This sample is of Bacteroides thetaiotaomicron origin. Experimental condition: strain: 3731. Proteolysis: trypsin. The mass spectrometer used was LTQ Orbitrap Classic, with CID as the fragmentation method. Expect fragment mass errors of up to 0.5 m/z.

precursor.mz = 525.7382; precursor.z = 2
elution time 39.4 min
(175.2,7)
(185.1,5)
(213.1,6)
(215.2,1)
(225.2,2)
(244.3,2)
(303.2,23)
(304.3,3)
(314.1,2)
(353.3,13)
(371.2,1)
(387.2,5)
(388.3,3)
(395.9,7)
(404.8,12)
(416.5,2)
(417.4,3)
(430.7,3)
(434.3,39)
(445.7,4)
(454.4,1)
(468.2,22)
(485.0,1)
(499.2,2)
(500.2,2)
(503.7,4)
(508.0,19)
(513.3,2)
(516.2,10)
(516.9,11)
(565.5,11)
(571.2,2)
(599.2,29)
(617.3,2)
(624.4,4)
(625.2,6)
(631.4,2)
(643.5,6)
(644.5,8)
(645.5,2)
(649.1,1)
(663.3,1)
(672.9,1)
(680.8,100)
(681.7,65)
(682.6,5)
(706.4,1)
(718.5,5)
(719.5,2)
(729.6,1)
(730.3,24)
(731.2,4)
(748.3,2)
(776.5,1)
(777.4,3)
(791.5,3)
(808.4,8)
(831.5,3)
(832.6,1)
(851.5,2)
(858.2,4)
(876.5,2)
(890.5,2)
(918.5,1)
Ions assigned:
  175.2 y1
  303.2 y2
  434.3 y3
  565.5 y4
  808.4 y6
  404.8 y6++
  353.3 b3-H2O
  468.2 b4-H2O
  730.3 b6-H2O
  516.9 prec-H2O++
  731.2 b6-H2O iso1
Likeliest peptide: ELQDMMQR - near certain, 99%
Formula: C41H71N13O15S2
Monoisotopic mass: 1049.4634 Da
Bonds covered: 5 of 7
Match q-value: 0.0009
From protein: Membrane protein (BatF92_02180, A0A0P0F000)
Location: 91-98
Protein's organism: Bacteroides thetaiotaomicron
Residues the ladder does not order: E1-L2, Q3-D4